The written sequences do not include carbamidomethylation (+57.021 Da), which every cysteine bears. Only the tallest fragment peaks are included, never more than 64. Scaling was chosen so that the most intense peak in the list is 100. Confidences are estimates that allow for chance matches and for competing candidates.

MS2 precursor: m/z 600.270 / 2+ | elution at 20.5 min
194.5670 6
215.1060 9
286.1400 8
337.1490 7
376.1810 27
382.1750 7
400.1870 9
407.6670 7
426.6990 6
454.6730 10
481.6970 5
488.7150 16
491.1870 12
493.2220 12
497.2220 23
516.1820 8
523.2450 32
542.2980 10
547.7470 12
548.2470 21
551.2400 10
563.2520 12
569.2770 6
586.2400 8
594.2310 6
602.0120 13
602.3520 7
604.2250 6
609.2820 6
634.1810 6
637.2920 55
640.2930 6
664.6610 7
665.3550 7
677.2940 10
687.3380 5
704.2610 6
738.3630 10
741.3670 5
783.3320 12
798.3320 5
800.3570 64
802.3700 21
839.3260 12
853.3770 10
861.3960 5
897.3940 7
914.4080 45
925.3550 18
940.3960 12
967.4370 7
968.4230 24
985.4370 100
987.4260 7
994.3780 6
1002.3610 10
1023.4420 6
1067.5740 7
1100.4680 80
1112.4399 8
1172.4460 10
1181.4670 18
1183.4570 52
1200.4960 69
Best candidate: VDANYNFNDK
Confidence: firm, 99%
PTMs: none
Chemical formula: C52H74N14O19
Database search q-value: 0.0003
Order not fixed by the main ion series: N8-K10
Annotation:
194.5670 6 unassigned
215.1060 9 b2
286.1400 8 b3
337.1490 7 unassigned
376.1810 27 y3
382.1750 7 b4-H2O
400.1870 9 b4
407.6670 7 unassigned
426.6990 6 unassigned
454.6730 10 unassigned
481.6970 5 unassigned
488.7150 16 unassigned
491.1870 12 internal NFND
493.2220 12 y8²⁺
497.2220 23 unassigned
516.1820 8 unassigned
523.2450 32 y4
542.2980 10 unassigned
547.7470 12 unassigned
548.2470 21 unassigned
551.2400 10 unassigned
563.2520 12 b5
569.2770 6 unassigned
586.2400 8 unassigned
594.2310 6 unassigned
602.0120 13 unassigned
602.3520 7 unassigned
604.2250 6 unassigned
609.2820 6 unassigned
634.1810 6 unassigned
637.2920 55 y5
640.2930 6 unassigned
664.6610 7 unassigned
665.3550 7 unassigned
677.2940 10 b6
687.3380 5 unassigned
704.2610 6 unassigned
738.3630 10 unassigned
741.3670 5 unassigned
783.3320 12 y6-NH3
798.3320 5 unassigned
800.3570 64 y6
802.3700 21 unassigned
839.3260 12 unassigned
853.3770 10 unassigned
861.3960 5 unassigned
897.3940 7 unassigned
914.4080 45 y7
925.3550 18 unassigned
940.3960 12 unassigned
967.4370 7 y8-H2O
968.4230 24 y8-NH3
985.4370 100 y8
987.4260 7 unassigned
994.3780 6 unassigned
1002.3610 10 unassigned
1023.4420 6 unassigned
1067.5740 7 unassigned
1100.4680 80 y9
1112.4399 8 unassigned
1172.4460 10 unassigned
1181.4670 18 unassigned
1183.4570 52 unassigned
1200.4960 69 unassigned

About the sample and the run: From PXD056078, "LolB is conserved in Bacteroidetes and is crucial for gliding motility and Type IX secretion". This one is from Flavobacterium johnsoniae. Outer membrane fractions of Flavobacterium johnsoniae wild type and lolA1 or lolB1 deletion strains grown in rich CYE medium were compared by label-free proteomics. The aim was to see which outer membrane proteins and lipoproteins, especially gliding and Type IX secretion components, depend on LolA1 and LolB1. The peptides result from digestion with trypsin. Mass spectrometer used: timsTOF Pro.